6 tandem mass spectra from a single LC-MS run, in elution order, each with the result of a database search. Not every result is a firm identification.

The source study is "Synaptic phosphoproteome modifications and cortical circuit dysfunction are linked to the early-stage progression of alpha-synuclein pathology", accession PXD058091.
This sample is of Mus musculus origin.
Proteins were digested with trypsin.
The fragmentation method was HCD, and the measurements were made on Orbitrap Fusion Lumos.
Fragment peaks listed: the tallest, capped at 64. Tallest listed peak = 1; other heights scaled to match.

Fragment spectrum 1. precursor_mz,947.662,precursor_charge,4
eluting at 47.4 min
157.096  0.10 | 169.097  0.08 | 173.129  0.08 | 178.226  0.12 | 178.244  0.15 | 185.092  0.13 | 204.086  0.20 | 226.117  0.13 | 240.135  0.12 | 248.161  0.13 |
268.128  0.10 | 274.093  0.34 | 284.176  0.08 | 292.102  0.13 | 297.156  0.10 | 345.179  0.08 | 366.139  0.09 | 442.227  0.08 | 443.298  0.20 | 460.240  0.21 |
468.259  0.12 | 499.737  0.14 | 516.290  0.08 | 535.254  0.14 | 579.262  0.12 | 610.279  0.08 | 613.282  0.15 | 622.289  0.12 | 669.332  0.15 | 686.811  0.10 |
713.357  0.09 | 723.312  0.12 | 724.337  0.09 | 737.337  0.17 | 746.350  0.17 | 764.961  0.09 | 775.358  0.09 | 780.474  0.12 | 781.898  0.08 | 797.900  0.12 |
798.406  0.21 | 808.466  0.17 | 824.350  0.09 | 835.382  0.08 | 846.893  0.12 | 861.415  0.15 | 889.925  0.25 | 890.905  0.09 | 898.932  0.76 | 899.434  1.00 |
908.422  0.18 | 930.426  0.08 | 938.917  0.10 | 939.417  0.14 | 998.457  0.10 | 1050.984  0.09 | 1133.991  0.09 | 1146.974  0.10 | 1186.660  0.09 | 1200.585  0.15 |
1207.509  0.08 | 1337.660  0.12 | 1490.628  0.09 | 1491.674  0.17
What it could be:
1. SRGEGSSSLHASSFTPGTS(ph)PTSVSSLDEDSDSSPSHK	75%
2. SRGEGSSSLHASSFTPGT(ph)SPTSVSSLDEDSDSSPSHK	5%
The site of the modification is ambiguous.
Peaks accounted for for the leading candidate:
157.096  0.10 "unassigned" | 169.097  0.08 "unassigned" | 173.129  0.08 "unassigned" | 178.226  0.12 "unassigned" | 178.244  0.15 "unassigned" | 185.092  0.13 "unassigned" | 204.086  0.20 "unassigned" | 226.117  0.13 "y(4)-NH3++" | 240.135  0.12 "unassigned" | 248.161  0.13 "unassigned" |
268.128  0.10 "unassigned" | 274.093  0.34 "unassigned" | 284.176  0.08 "y(2)" | 292.102  0.13 "unassigned" | 297.156  0.10 "unassigned" | 345.179  0.08 "unassigned" | 366.139  0.09 "unassigned" | 442.227  0.08 "unassigned" | 443.298  0.20 "unassigned" | 460.240  0.21 "unassigned" |
468.259  0.12 "y(4)" | 499.737  0.14 "b(10)++" | 516.290  0.08 "unassigned" | 535.254  0.14 "b(11)++" | 579.262  0.12 "unassigned" | 610.279  0.08 "unassigned" | 613.282  0.15 "b(13)-H2O++" | 622.289  0.12 "b(13)++" | 669.332  0.15 "unassigned" | 686.811  0.10 "b(14)-H2O++" |
713.357  0.09 "unassigned" | 723.312  0.12 "unassigned" | 724.337  0.09 "unassigned" | 737.337  0.17 "b(15)-H2O++" | 746.350  0.17 "b(15)++" | 764.961  0.09 "unassigned" | 775.358  0.09 "unassigned" | 780.474  0.12 "unassigned" | 781.898  0.08 "unassigned" | 797.900  0.12 "unassigned" |
798.406  0.21 "unassigned" | 808.466  0.17 "unassigned" | 824.350  0.09 "unassigned" | 835.382  0.08 "unassigned" | 846.893  0.12 "unassigned" | 861.415  0.15 "b(9)" | 889.925  0.25 "unassigned" | 890.905  0.09 "unassigned" | 898.932  0.76 "unassigned" | 899.434  1.00 "unassigned" |
908.422  0.18 "b(19)-H3PO4++" | 930.426  0.08 "unassigned" | 938.917  0.10 "unassigned" | 939.417  0.14 "unassigned" | 998.457  0.10 "b(10)" | 1050.984  0.09 "b(22)-H3PO4++" | 1133.991  0.09 "unassigned" | 1146.974  0.10 "unassigned" | 1186.660  0.09 "unassigned" | 1200.585  0.15 "unassigned" |
1207.509  0.08 "unassigned" | 1337.660  0.12 "unassigned" | 1490.628  0.09 "y(14)" | 1491.674  0.17 "b(15)"

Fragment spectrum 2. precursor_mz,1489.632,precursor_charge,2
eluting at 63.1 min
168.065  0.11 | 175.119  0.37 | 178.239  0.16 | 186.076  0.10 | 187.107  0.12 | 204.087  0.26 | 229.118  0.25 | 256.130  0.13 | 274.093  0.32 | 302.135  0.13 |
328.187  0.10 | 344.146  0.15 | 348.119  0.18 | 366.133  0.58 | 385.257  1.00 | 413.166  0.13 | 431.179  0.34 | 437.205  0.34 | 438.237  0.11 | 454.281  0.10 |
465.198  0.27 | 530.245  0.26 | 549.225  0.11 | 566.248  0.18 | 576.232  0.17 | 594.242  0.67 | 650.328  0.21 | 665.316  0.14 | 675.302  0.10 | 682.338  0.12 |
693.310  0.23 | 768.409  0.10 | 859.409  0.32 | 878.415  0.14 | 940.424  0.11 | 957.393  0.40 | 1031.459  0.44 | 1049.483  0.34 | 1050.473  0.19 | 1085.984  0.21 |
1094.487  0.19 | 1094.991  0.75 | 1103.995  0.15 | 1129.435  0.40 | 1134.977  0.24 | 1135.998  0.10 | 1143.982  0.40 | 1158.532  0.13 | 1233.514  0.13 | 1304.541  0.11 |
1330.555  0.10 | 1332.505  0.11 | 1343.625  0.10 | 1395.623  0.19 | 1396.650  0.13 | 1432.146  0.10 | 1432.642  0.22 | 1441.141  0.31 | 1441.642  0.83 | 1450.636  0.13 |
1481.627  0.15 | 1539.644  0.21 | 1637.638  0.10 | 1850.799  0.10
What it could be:
1. YSDVEVPASVTGHSFASDGDSGTC(cam)S(ph)PLR	85%
Mods: carbamidomethylation on C24 and phosphorylation on S25
Cleavages seen: 8 of 27
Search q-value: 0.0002
Protein's organism: Mus musculus
Residues whose order the peaks leave open: Y1-D3, P7-D18, G19-D20, S21-S25, P26-L27
Peaks accounted for:
168.065  0.11 "unassigned" | 175.119  0.37 "y(1)" | 178.239  0.16 "unassigned" | 186.076  0.10 "unassigned" | 187.107  0.12 "unassigned" | 204.087  0.26 "unassigned" | 229.118  0.25 "unassigned" | 256.130  0.13 "internal PAS" | 274.093  0.32 "unassigned" | 302.135  0.13 "internal SDV" |
328.187  0.10 "internal VEV" | 344.146  0.15 "internal DVE" | 348.119  0.18 "b(3)-H2O" | 366.133  0.58 "b(3)" | 385.257  1.00 "y(3)" | 413.166  0.13 "unassigned" | 431.179  0.34 "internal SDVE" | 437.205  0.34 "a(4)" | 438.237  0.11 "unassigned" | 454.281  0.10 "y(4)-H3PO4" |
465.198  0.27 "b(4)" | 530.245  0.26 "unassigned" | 549.225  0.11 "unassigned" | 566.248  0.18 "a(5)" | 576.232  0.17 "b(5)-H2O" | 594.242  0.67 "b(5)" | 650.328  0.21 "unassigned" | 665.316  0.14 "a(6)" | 675.302  0.10 "b(6)-H2O" | 682.338  0.12 "unassigned" |
693.310  0.23 "b(6)" | 768.409  0.10 "unassigned" | 859.409  0.32 "y(8)-H3PO4" | 878.415  0.14 "unassigned" | 940.424  0.11 "unassigned" | 957.393  0.40 "y(8)" | 1031.459  0.44 "y(10)-H3PO4" | 1049.483  0.34 "unassigned" | 1050.473  0.19 "unassigned" | 1085.984  0.21 "unassigned" |
1094.487  0.19 "y(22)-H3PO4++" | 1094.991  0.75 "unassigned" | 1103.995  0.15 "unassigned" | 1129.435  0.40 "y(10)" | 1134.977  0.24 "y(22)-NH3++" | 1135.998  0.10 "unassigned" | 1143.982  0.40 "unassigned" | 1158.532  0.13 "unassigned" | 1233.514  0.13 "y(12)-H3PO4" | 1304.541  0.11 "unassigned" |
1330.555  0.10 "unassigned" | 1332.505  0.11 "unassigned" | 1343.625  0.10 "unassigned" | 1395.623  0.19 "unassigned" | 1396.650  0.13 "unassigned" | 1432.146  0.10 "unassigned" | 1432.642  0.22 "unassigned" | 1441.141  0.31 "unassigned" | 1441.642  0.83 "unassigned" | 1450.636  0.13 "unassigned" |
1481.627  0.15 "unassigned" | 1539.644  0.21 "unassigned" | 1637.638  0.10 "unassigned" | 1850.799  0.10 "unassigned"

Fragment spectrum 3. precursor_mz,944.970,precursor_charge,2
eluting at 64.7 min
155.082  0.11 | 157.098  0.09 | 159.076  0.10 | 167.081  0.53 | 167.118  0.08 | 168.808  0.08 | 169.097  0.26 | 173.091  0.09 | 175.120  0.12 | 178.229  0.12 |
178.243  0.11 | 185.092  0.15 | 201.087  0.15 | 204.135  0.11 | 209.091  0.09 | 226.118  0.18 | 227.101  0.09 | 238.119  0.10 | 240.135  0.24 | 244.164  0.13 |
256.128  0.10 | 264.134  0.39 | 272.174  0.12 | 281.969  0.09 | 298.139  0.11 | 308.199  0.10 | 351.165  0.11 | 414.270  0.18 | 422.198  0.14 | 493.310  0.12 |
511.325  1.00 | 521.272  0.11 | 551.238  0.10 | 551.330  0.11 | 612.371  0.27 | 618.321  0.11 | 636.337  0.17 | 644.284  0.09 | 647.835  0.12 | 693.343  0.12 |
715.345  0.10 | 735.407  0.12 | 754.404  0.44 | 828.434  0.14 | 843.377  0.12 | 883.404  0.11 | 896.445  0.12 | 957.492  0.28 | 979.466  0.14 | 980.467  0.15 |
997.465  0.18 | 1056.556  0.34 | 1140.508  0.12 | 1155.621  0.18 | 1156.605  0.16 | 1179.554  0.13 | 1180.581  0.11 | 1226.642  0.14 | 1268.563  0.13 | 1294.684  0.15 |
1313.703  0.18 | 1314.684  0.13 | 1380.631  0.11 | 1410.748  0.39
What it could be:
1. T(ph)ISPPSAVVETDTPPIGK	55%
2. TIS(ph)PPSAVVETDTPPIGK	40%
The site of the modification is ambiguous.
Protein's organism: Mus musculus
Peaks accounted for for the leading candidate:
155.082  0.11 "unassigned" | 157.098  0.09 "unassigned" | 159.076  0.10 "unassigned" | 167.081  0.53 "unassigned" | 167.118  0.08 "unassigned" | 168.808  0.08 "unassigned" | 169.097  0.26 "unassigned" | 173.091  0.09 "unassigned" | 175.120  0.12 "unassigned" | 178.229  0.12 "unassigned" |
178.243  0.11 "unassigned" | 185.092  0.15 "unassigned" | 201.087  0.15 "unassigned" | 204.135  0.11 "y(2)" | 209.091  0.09 "unassigned" | 226.118  0.18 "unassigned" | 227.101  0.09 "unassigned" | 238.119  0.10 "internal PSA-H2O" | 240.135  0.24 "unassigned" | 244.164  0.13 "unassigned" |
256.128  0.10 "internal PSA" | 264.134  0.39 "unassigned" | 272.174  0.12 "unassigned" | 281.969  0.09 "unassigned" | 298.139  0.11 "unassigned" | 308.199  0.10 "internal PPI" | 351.165  0.11 "unassigned" | 414.270  0.18 "y(4)" | 422.198  0.14 "unassigned" | 493.310  0.12 "unassigned" |
511.325  1.00 "y(5)" | 521.272  0.11 "unassigned" | 551.238  0.10 "unassigned" | 551.330  0.11 "unassigned" | 612.371  0.27 "y(6)" | 618.321  0.11 "unassigned" | 636.337  0.17 "b(7)-H3PO4" | 644.284  0.09 "unassigned" | 647.835  0.12 "unassigned" | 693.343  0.12 "unassigned" |
715.345  0.10 "unassigned" | 735.407  0.12 "b(8)-H3PO4" | 754.404  0.44 "y(15)++" | 828.434  0.14 "y(8)" | 843.377  0.12 "unassigned" | 883.404  0.11 "unassigned" | 896.445  0.12 "unassigned" | 957.492  0.28 "y(9)" | 979.466  0.14 "unassigned" | 980.467  0.15 "unassigned" |
997.465  0.18 "unassigned" | 1056.556  0.34 "y(10)" | 1140.508  0.12 "unassigned" | 1155.621  0.18 "y(11)" | 1156.605  0.16 "unassigned" | 1179.554  0.13 "unassigned" | 1180.581  0.11 "unassigned" | 1226.642  0.14 "y(12)" | 1268.563  0.13 "unassigned" | 1294.684  0.15 "unassigned" |
1313.703  0.18 "y(13)" | 1314.684  0.13 "unassigned" | 1380.631  0.11 "unassigned" | 1410.748  0.39 "y(14)"

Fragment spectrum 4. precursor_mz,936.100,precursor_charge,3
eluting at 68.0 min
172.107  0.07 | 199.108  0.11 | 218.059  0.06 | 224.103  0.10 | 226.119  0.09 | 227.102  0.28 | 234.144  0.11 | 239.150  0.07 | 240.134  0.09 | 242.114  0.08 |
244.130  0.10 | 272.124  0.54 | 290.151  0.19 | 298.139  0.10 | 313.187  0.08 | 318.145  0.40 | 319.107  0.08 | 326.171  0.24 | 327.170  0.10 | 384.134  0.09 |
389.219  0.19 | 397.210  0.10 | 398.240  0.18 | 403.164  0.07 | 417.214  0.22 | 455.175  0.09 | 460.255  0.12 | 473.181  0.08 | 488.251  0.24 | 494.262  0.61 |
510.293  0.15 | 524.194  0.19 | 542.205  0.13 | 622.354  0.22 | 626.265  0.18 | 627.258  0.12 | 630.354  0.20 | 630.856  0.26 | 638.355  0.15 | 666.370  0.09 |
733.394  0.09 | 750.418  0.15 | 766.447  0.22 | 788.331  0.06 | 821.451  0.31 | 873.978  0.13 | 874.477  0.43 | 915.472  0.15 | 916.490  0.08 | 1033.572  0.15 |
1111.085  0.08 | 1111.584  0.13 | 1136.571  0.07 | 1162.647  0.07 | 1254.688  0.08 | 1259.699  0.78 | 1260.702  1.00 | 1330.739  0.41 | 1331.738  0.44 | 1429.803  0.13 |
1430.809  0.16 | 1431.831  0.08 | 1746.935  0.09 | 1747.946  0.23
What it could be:
1. GDVMSTAC(cam)GT(ph)PGYVAPEVLAQKPYSK	45%
2. GDVMST(ph)AC(cam)GTPGYVAPEVLAQKPYSK	25%
3. GDVMS(ph)TAC(cam)GTPGYVAPEVLAQKPYSK	25%
The site of the modification is ambiguous.
Protein's organism: Mus musculus
Peaks accounted for for the leading candidate:
172.107  0.07 "unassigned" | 199.108  0.11 "y(3)++" | 218.059  0.06 "unassigned" | 224.103  0.10 "unassigned" | 226.119  0.09 "unassigned" | 227.102  0.28 "unassigned" | 234.144  0.11 "y(2)" | 239.150  0.07 "unassigned" | 240.134  0.09 "unassigned" | 242.114  0.08 "unassigned" |
244.130  0.10 "a(3)" | 272.124  0.54 "b(3)" | 290.151  0.19 "unassigned" | 298.139  0.10 "internal APE" | 313.187  0.08 "internal LAQ" | 318.145  0.40 "internal VMS" | 319.107  0.08 "unassigned" | 326.171  0.24 "internal PEV" | 327.170  0.10 "unassigned" | 384.134  0.09 "unassigned" |
389.219  0.19 "internal KPY" | 397.210  0.10 "y(3)" | 398.240  0.18 "unassigned" | 403.164  0.07 "b(4)" | 417.214  0.22 "internal PGYV" | 455.175  0.09 "unassigned" | 460.255  0.12 "unassigned" | 473.181  0.08 "unassigned" | 488.251  0.24 "internal PGYVA" | 494.262  0.61 "y(4)" |
510.293  0.15 "internal PEVLA" | 524.194  0.19 "unassigned" | 542.205  0.13 "unassigned" | 622.354  0.22 "y(5)" | 626.265  0.18 "unassigned" | 627.258  0.12 "unassigned" | 630.354  0.20 "y(11)++" | 630.856  0.26 "y(11)++ 13C" | 638.355  0.15 "internal PEVLAQ" | 666.370  0.09 "unassigned" |
733.394  0.09 "y(6)-NH3" | 750.418  0.15 "y(6)" | 766.447  0.22 "unassigned" | 788.331  0.06 "unassigned" | 821.451  0.31 "y(7)" | 873.978  0.13 "y(16)++" | 874.477  0.43 "unassigned" | 915.472  0.15 "unassigned" | 916.490  0.08 "unassigned" | 1033.572  0.15 "unassigned" |
1111.085  0.08 "unassigned" | 1111.584  0.13 "unassigned" | 1136.571  0.07 "unassigned" | 1162.647  0.07 "y(10)" | 1254.688  0.08 "unassigned" | 1259.699  0.78 "y(11)" | 1260.702  1.00 "y(11) 13C" | 1330.739  0.41 "y(12)" | 1331.738  0.44 "y(12) 13C" | 1429.803  0.13 "y(13)" |
1430.809  0.16 "y(13) 13C" | 1431.831  0.08 "unassigned" | 1746.935  0.09 "y(16)" | 1747.946  0.23 "unassigned"

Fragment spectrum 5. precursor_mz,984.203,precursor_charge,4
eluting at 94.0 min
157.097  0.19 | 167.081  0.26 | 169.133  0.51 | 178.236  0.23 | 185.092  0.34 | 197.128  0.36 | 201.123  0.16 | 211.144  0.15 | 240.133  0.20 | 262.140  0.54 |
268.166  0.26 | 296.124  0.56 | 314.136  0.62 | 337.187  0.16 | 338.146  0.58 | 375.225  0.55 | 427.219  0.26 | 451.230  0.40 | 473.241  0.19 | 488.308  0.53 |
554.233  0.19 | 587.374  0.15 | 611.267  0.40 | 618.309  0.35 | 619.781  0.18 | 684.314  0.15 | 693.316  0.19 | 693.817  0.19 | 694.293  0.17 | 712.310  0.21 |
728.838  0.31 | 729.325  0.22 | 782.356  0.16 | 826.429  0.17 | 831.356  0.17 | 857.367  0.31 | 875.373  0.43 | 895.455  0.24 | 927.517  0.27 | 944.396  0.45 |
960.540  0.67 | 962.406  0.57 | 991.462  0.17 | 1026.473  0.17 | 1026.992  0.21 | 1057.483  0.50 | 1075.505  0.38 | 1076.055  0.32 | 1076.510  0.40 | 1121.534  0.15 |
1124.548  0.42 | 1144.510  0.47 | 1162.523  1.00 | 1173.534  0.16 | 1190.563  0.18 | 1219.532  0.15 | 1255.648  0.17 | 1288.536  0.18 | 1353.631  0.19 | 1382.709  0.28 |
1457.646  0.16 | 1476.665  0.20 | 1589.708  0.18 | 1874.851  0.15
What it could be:
1. AEHIC(cam)TYSLSPSELPVASVEKDS(ph)PES(ph)PFEVIIDK	65%
2. AEHIC(cam)TYSLSPSELPVAS(ph)VEKDSPES(ph)PFEVIIDK	25%
The site of the modification is ambiguous.
Protein's organism: Mus musculus
Peaks accounted for for the leading candidate:
157.097  0.19 "internal SP-CO" | 167.081  0.26 "internal SP-H2O" | 169.133  0.51 "internal PV-CO" | 178.236  0.23 "unassigned" | 185.092  0.34 "internal SP" | 197.128  0.36 "internal PV" | 201.123  0.16 "internal SL" | 211.144  0.15 "internal LP" | 240.133  0.20 "unassigned" | 262.140  0.54 "y(2)" |
268.166  0.26 "internal PVA" | 296.124  0.56 "internal PSE-H2O" | 314.136  0.62 "internal PSE" | 337.187  0.16 "unassigned" | 338.146  0.58 "b(3)" | 375.225  0.55 "y(3)" | 427.219  0.26 "internal PSEL" | 451.230  0.40 "b(4)" | 473.241  0.19 "internal PFEV" | 488.308  0.53 "y(4)" |
554.233  0.19 "unassigned" | 587.374  0.15 "y(5)" | 611.267  0.40 "b(5)" | 618.309  0.35 "unassigned" | 619.781  0.18 "unassigned" | 684.314  0.15 "a(6)" | 693.316  0.19 "unassigned" | 693.817  0.19 "unassigned" | 694.293  0.17 "b(6)-H2O" | 712.310  0.21 "b(6)" |
728.838  0.31 "unassigned" | 729.325  0.22 "b(13)-H2O++" | 782.356  0.16 "unassigned" | 826.429  0.17 "unassigned" | 831.356  0.17 "unassigned" | 857.367  0.31 "b(7)-H2O" | 875.373  0.43 "b(7)" | 895.455  0.24 "unassigned" | 927.517  0.27 "unassigned" | 944.396  0.45 "b(8)-H2O" |
960.540  0.67 "y(8)" | 962.406  0.57 "b(8)" | 991.462  0.17 "y(26)+++" | 1026.473  0.17 "unassigned" | 1026.992  0.21 "unassigned" | 1057.483  0.50 "b(9)-H2O" | 1075.505  0.38 "unassigned" | 1076.055  0.32 "unassigned" | 1076.510  0.40 "unassigned" | 1121.534  0.15 "unassigned" |
1124.548  0.42 "y(20)-H3PO4++" | 1144.510  0.47 "b(10)-H2O" | 1162.523  1.00 "b(10)" | 1173.534  0.16 "y(20)++" | 1190.563  0.18 "unassigned" | 1219.532  0.15 "unassigned" | 1255.648  0.17 "y(11)-H3PO4" | 1288.536  0.18 "unassigned" | 1353.631  0.19 "y(11)" | 1382.709  0.28 "unassigned" |
1457.646  0.16 "b(13)-H2O" | 1476.665  0.20 "unassigned" | 1589.708  0.18 "unassigned" | 1874.851  0.15 "unassigned"

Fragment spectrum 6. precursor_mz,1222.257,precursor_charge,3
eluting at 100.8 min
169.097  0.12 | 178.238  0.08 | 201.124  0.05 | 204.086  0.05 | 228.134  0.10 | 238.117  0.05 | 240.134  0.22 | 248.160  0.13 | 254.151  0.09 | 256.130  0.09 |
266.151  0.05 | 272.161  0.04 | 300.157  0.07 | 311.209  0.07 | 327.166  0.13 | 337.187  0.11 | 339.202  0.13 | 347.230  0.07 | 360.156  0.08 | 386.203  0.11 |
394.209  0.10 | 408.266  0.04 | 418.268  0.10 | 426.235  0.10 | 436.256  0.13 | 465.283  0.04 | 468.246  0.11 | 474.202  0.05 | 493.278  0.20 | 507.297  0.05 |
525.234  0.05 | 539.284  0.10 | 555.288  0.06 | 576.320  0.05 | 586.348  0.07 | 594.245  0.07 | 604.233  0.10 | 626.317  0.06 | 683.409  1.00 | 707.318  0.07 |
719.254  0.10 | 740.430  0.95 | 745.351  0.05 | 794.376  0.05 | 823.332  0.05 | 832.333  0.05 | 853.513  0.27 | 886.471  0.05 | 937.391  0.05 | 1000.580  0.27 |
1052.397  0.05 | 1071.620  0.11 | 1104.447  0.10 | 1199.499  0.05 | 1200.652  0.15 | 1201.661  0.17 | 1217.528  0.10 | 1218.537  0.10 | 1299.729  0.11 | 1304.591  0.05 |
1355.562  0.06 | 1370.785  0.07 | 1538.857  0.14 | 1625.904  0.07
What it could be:
1. ASLNPFDEDDLSS(ph)PTEGAISPAAVEAFLGPPAAVTK	60%
2. ASLNPFDEDDLSSPTEGAIS(ph)PAAVEAFLGPPAAVTK	15%
3. ASLNPFDEDDLS(ph)SPTEGAISPAAVEAFLGPPAAVTK	10%
4. ASLNPFDEDDLSSPT(ph)EGAISPAAVEAFLGPPAAVTK	5%
The site of the modification is ambiguous.
Protein's organism: Mus musculus
Peaks accounted for for the leading candidate:
169.097  0.12 "internal PA" | 178.238  0.08 "unassigned" | 201.124  0.05 "y(4)-NH3++" | 204.086  0.05 "unassigned" | 228.134  0.10 "internal LN" | 238.117  0.05 "internal SPA-H2O" | 240.134  0.22 "internal PAA" | 248.160  0.13 "y(2)" | 254.151  0.09 "b(3)-H2O" | 256.130  0.09 "internal SPA" |
266.151  0.05 "internal PPA" | 272.161  0.04 "b(3)" | 300.157  0.07 "internal AVE" | 311.209  0.07 "unassigned" | 327.166  0.13 "internal SPAA" | 337.187  0.11 "internal PPAA" | 339.202  0.13 "internal PAAV" | 347.230  0.07 "y(3)" | 360.156  0.08 "internal PFD" | 386.203  0.11 "b(4)" |
394.209  0.10 "unassigned" | 408.266  0.04 "unassigned" | 418.268  0.10 "y(4)" | 426.235  0.10 "unassigned" | 436.256  0.13 "internal PPAAV" | 465.283  0.04 "unassigned" | 468.246  0.11 "internal PAAVE" | 474.202  0.05 "unassigned" | 493.278  0.20 "unassigned" | 507.297  0.05 "unassigned" |
525.234  0.05 "unassigned" | 539.284  0.10 "internal PAAVEA" | 555.288  0.06 "unassigned" | 576.320  0.05 "unassigned" | 586.348  0.07 "y(6)" | 594.245  0.07 "unassigned" | 604.233  0.10 "unassigned" | 626.317  0.06 "unassigned" | 683.409  1.00 "y(7)" | 707.318  0.07 "unassigned" |
719.254  0.10 "internal PFDEDD" | 740.430  0.95 "y(8)" | 745.351  0.05 "b(7)" | 794.376  0.05 "unassigned" | 823.332  0.05 "unassigned" | 832.333  0.05 "unassigned" | 853.513  0.27 "y(9)" | 886.471  0.05 "unassigned" | 937.391  0.05 "unassigned" | 1000.580  0.27 "y(10)" |
1052.397  0.05 "unassigned" | 1071.620  0.11 "y(11)" | 1104.447  0.10 "b(10)" | 1199.499  0.05 "unassigned" | 1200.652  0.15 "y(12)" | 1201.661  0.17 "y(12) 13C" | 1217.528  0.10 "b(11)" | 1218.537  0.10 "b(11) 13C" | 1299.729  0.11 "y(13)" | 1304.591  0.05 "unassigned" |
1355.562  0.06 "unassigned" | 1370.785  0.07 "unassigned" | 1538.857  0.14 "y(16)" | 1625.904  0.07 "y(17)"